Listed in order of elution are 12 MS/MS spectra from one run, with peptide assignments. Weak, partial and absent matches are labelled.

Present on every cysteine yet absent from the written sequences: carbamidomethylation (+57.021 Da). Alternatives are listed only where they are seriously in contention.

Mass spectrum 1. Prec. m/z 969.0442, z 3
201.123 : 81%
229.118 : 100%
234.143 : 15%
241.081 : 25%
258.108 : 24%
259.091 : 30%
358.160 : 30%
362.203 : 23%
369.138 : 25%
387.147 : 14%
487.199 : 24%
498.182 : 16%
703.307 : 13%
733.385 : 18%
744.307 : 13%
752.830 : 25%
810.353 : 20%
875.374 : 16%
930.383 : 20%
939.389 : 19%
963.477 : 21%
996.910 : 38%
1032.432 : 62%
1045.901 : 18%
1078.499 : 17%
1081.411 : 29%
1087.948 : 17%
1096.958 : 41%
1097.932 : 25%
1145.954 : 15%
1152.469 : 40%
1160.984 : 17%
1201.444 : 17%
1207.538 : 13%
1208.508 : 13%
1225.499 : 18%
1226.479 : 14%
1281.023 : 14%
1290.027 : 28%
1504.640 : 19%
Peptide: VEEEQEADEEDVS(+79.97)EEDTENKEGASK
ID confidence: high, 98%
Competing matches: none in contention
Chemical formula: C111H174N29O60P
Calculated mass: 2904.1193 Da
Peak assignments: 201.123 = a2+; 229.118 = b2+; 234.143 = y2+; 241.081 = int(EE-H2O); 258.108 = int(EQ); 259.091 = int(EE); 358.160 = b3+; 362.203 = y4+; 369.138 = int(EEQ-H2O); 387.147 = int(EEQ); 487.199 = b4+; 703.307 = y13-H3PO4++; 733.385 = y7+; 744.307 = b6+; 752.830 = y14-H3PO4++; 810.353 = y15-H3PO4++; 930.383 = b8+; 939.389 = y17-H3PO4++; 963.477 = y9+; 996.910 = y18-H3PO4++; 1032.432 = y19-H3PO4++; 1045.901 = y18++; 1078.499 = y10+; 1081.411 = y19++; 1096.958 = y20-H3PO4++; 1145.954 = y20++; 1160.984 = y21-H3PO4++; 1201.444 = y21-NH3++; 1207.538 = y11+; 1225.499 = y22-H3PO4++; 1290.027 = y23-H3PO4++

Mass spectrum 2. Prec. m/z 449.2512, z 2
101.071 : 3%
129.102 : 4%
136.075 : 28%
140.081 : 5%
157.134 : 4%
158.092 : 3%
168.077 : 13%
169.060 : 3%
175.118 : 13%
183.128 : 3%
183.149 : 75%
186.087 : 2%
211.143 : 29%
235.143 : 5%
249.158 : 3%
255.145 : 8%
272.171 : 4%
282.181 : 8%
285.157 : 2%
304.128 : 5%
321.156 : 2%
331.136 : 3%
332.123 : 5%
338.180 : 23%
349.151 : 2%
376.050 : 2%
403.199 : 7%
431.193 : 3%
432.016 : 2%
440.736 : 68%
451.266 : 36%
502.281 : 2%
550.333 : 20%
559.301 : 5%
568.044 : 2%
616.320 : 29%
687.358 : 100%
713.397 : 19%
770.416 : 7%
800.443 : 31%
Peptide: PLAGGVMPR
ID confidence: high, 99%
Competing matches: none in contention
Chemical formula: C39H68N12O10S
Calculated mass: 896.4902 Da
Peak assignments: 158.092 = y1-NH3+; 175.118 = y1+; 183.149 = a2+; 186.087 = int(AGG); 211.143 = b2+; 255.145 = y2-NH3+; 272.171 = y2+; 282.181 = b3+; 285.157 = int(AGGV); 440.736 = precursor-NH3++; 502.281 = y4+; 559.301 = y5+; 616.320 = y6+; 687.358 = y7+; 800.443 = y8+

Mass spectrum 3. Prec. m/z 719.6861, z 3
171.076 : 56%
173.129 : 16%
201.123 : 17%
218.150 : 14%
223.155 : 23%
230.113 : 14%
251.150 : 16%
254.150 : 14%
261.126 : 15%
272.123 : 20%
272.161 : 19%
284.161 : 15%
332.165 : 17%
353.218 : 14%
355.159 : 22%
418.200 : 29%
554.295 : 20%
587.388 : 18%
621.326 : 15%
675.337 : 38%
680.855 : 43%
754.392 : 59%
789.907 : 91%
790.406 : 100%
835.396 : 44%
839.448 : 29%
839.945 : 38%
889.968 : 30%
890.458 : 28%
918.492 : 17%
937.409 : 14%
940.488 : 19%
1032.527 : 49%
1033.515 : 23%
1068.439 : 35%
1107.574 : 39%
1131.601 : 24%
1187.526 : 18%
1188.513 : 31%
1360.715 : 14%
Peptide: TCTTIAFTQVNSEDKGALAK with an M+2 precursor
ID confidence: fairly high, 90%
Competing matches: none in contention
Chemical formula: C91H151N25O33S
Calculated mass: 2154.0627 Da
Peak assignments: 201.123 = y2-NH3+; 218.150 = y2+; 587.388 = y6+; 621.326 = y12-H2O++; 680.855 = y13++; 754.392 = y14++; 789.907 = y15++; 790.406 = y15++ 13C; 918.492 = y9+; 1032.527 = y10+; 1131.601 = y11+; 1360.715 = y13+

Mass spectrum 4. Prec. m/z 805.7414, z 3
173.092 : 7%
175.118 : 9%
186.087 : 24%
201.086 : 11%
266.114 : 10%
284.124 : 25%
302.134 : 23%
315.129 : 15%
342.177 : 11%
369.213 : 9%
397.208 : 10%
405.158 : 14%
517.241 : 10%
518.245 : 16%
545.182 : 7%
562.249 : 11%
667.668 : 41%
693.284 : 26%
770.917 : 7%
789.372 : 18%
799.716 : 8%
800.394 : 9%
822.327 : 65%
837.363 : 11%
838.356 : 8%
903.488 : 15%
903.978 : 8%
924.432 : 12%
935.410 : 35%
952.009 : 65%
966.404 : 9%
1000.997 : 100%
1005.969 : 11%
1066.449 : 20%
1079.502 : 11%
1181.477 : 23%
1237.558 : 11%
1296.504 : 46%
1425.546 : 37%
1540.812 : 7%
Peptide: EATLPPVS(+79.97)PPKAALSEDEVEKK
ID confidence: low, 50%
Competing matches: EATLPPVSPPKAALS(+79.97)EDEVEKK (very low, 5%)
The site of the modification is ambiguous.
Peak assignments for the leading candidate: 173.092 = a2+; 201.086 = b2+; 284.124 = b3-H2O+; 302.134 = b3+; 397.208 = b4-H2O+; 770.917 = y14++; 903.488 = y17-H3PO4++; 952.009 = y18-H3PO4++; 1000.997 = y18++; 1540.812 = y14+

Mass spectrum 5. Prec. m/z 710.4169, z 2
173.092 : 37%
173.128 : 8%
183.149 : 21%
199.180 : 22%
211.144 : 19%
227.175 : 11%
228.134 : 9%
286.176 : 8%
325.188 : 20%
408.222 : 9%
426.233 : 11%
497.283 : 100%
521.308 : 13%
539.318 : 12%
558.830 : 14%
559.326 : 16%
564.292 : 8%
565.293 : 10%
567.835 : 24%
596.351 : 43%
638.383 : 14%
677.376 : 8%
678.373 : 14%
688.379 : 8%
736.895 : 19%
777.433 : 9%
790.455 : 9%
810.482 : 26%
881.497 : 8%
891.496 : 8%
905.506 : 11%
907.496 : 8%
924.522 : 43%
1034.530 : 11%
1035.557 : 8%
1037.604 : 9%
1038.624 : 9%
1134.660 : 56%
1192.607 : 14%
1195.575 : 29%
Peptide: TALPLNTIVPPQR
ID confidence: high, 99%
Competing matches: none in contention
Chemical formula: C64H110N18O18
Calculated mass: 1418.8245 Da
Peak assignments: 173.092 = b2+; 183.149 = int(LP-CO); 211.144 = int(LP); 228.134 = int(LN); 286.176 = b3+; 325.188 = int(PLN); 426.233 = int(PLNT); 497.283 = y4+; 539.318 = int(PLNTI); 558.830 = y10-H2O++; 559.326 = y10-NH3++; 567.835 = y10++; 596.351 = y5+; 638.383 = int(PLNTIV); 810.482 = y7+; 907.496 = y8-NH3+; 924.522 = y8+; 1037.604 = y9+; 1134.660 = y10+

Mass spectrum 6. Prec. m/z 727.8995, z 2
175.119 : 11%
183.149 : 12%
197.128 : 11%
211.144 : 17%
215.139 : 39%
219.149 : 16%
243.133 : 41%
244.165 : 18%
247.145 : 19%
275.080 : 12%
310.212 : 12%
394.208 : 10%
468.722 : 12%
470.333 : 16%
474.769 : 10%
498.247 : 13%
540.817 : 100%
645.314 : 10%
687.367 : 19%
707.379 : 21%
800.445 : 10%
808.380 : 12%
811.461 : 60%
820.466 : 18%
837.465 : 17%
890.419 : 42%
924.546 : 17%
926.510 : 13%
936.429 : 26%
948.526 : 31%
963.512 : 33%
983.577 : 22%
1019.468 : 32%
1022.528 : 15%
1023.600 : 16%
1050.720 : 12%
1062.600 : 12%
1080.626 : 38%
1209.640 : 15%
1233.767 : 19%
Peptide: ELMPPDTLLSLPK with an M+1 precursor
ID confidence: medium, 65%
Competing matches: none in contention
Peak assignments: 215.139 = a2+; 243.133 = b2+; 244.165 = y2+; 540.817 = y10++; 983.577 = y9+; 1080.626 = y10+

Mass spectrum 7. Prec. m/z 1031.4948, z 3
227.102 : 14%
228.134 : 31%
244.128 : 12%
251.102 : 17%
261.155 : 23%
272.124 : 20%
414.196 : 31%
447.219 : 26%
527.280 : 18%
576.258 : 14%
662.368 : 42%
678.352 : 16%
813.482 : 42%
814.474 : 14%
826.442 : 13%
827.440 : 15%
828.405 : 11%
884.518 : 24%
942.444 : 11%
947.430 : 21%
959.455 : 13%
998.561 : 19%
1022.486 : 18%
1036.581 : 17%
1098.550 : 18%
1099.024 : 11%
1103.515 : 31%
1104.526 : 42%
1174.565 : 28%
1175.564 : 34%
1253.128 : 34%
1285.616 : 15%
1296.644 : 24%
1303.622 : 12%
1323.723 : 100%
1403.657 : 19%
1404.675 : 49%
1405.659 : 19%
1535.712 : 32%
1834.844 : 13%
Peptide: unassigned

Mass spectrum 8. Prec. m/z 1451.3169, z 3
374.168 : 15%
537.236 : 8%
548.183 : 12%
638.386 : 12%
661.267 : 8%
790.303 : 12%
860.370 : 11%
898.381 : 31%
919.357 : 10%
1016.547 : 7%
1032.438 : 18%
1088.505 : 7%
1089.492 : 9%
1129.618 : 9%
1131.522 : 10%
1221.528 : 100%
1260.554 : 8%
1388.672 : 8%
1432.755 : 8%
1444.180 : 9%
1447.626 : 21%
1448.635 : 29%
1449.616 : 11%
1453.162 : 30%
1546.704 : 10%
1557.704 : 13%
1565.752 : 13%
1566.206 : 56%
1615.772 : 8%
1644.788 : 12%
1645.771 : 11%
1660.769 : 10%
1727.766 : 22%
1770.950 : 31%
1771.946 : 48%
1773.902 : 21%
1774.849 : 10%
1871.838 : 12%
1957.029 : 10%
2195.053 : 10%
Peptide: DTSEDIEELVEPVAAHGPKIEEEEQ(+0.98)EPEPPEPFEYIDD
ID confidence: medium, 70%
Competing matches: none in contention
Peak assignments: 537.236 = int(PFEY); 548.183 = b5+; 661.267 = b6+; 790.303 = b7+; 898.381 = y7+; 919.357 = b8+; 1032.438 = b9+; 1131.522 = b10+; 1221.528 = y10+; 1260.554 = b11+; 1447.626 = y12+; 1448.635 = y25++; 1453.162 = b26++; 1546.704 = y27++; 1557.704 = b28-NH3++; 1566.206 = b28++; 1660.769 = y29++; 1727.766 = b31++; 1871.838 = b18-H2O+

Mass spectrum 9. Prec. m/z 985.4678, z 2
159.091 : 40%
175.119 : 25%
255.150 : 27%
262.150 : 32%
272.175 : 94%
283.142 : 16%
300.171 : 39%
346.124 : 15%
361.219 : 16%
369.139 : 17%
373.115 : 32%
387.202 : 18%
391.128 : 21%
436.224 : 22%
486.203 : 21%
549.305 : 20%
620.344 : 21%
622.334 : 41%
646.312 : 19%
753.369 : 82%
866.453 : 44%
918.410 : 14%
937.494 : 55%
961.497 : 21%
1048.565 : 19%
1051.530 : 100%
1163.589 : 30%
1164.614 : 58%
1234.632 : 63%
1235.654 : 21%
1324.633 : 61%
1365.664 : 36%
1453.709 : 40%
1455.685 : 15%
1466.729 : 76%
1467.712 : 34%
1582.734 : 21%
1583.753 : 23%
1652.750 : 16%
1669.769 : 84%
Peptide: WLSEECINAIMNFVSR with an M+1 precursor
ID confidence: high, 99%
Competing matches: none in contention
Chemical formula: C86H133N23O26S2
Calculated mass: 1967.9234 Da
Peak assignments: 159.091 = imm. W; 175.119 = y1+; 262.150 = y2+; 272.175 = a2+; 300.171 = b2+; 346.124 = int(SEE); 361.219 = y3+; 387.202 = b3+; 622.334 = y5+; 753.369 = y6+; 866.453 = y7+; 918.410 = b7+; 937.494 = y8+; 1051.530 = y9+; 1164.614 = y10+; 1324.633 = y11+; 1453.709 = y12+; 1582.734 = y13+; 1652.750 = y14-NH3+; 1669.769 = y14+

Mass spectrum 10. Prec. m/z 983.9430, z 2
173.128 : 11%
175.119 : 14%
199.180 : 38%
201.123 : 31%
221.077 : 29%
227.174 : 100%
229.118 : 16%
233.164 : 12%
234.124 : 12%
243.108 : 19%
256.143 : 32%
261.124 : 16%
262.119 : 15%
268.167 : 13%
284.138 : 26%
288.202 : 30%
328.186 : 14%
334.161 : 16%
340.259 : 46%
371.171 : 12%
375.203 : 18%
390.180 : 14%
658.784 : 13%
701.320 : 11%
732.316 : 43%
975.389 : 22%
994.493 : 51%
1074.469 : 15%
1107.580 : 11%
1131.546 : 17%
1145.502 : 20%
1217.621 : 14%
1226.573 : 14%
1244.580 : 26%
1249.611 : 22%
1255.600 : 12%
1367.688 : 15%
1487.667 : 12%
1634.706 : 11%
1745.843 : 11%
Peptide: GLPWSCSIEDVQNFLSD
ID confidence: fairly high, 85%
Competing matches: none in contention
Chemical formula: C86H127N21O30S
Calculated mass: 1965.8778 Da
Peak assignments: 221.077 = y2+; 268.167 = b3+; 334.161 = y3+; 701.320 = b6+; 1145.502 = b10+; 1226.573 = b11-H2O+; 1244.580 = b11+

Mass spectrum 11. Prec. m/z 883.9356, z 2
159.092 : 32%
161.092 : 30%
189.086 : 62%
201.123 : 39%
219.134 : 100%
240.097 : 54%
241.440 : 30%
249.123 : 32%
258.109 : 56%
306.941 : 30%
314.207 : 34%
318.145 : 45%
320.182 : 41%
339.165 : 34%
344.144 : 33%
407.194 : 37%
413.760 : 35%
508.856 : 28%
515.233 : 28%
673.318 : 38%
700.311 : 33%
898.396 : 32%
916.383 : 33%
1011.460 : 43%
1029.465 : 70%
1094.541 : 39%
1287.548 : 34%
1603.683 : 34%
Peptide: EQVDEVTDLLASFTSL
ID confidence: fairly high, 90%
Competing matches: none in contention
Chemical formula: C77H123N17O30
Calculated mass: 1765.8622 Da
Peak assignments: 161.092 = int(TS-CO); 189.086 = int(TS); 201.123 = y2-H2O+; 219.134 = y2+; 240.097 = b2-H2O+; 249.123 = int(FT); 258.109 = b2+; 320.182 = y3+; 339.165 = b3-H2O+; 344.144 = int(VDE); 407.194 = int(ASFT); 700.311 = b6+; 898.396 = b8-H2O+; 916.383 = b8+; 1011.460 = b9-H2O+; 1029.465 = b9+

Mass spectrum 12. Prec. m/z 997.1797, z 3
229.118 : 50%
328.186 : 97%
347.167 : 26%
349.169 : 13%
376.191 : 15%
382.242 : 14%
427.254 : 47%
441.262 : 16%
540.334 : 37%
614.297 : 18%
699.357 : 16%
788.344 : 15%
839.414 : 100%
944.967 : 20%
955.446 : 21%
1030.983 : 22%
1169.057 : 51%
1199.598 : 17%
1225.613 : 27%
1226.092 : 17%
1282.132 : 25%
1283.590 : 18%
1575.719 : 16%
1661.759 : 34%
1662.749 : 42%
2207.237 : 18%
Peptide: not identified

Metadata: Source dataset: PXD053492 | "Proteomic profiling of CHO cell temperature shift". Sample origin: Cricetulus griseus. Sample conditions: strain: CHO-K1 (monoclonal antibody producing); material: cells; medium: SFM-II; treatment: temperature shift to 31 °C. Cleaved with trypsin. Note that the data were acquired on Orbitrap Eclipse with HCD fragmentation.